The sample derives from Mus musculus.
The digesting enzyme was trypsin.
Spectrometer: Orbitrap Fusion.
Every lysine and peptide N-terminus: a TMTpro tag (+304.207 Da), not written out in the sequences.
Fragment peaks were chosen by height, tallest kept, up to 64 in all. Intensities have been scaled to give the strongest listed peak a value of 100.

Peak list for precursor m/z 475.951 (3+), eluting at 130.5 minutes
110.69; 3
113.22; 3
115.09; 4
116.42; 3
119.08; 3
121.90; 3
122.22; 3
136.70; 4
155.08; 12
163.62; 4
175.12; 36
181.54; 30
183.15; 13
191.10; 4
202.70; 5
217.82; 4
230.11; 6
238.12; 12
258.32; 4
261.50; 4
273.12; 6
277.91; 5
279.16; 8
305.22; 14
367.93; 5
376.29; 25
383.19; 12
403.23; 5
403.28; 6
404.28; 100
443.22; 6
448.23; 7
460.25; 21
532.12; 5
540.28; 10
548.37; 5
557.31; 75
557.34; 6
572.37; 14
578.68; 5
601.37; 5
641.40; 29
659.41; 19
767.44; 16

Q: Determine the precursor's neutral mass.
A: 1424.831 Da [(m/z − 1.00728) × 3].

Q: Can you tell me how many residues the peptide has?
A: 11 amino acid residues.

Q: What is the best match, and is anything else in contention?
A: VPASPLPGLDR - secure, 99%

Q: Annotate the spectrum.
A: 175.12: y1, 403.23: y3, 460.25: y4, 557.31: y5, 279.16: y5^2, 767.44: y7, 404.28: b1, 572.37: b3, 659.41: b4, 273.12: y2-17, 443.22: y4-17, 540.28: y5-17, 641.40: b4-18, 376.29: a1, 155.08: internal-PG, 383.19: internal-PGLD, 305.22: tag ion

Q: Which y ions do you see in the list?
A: y1, y3, y4, y5 and y7.

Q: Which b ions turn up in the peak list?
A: b1, b3 and b4.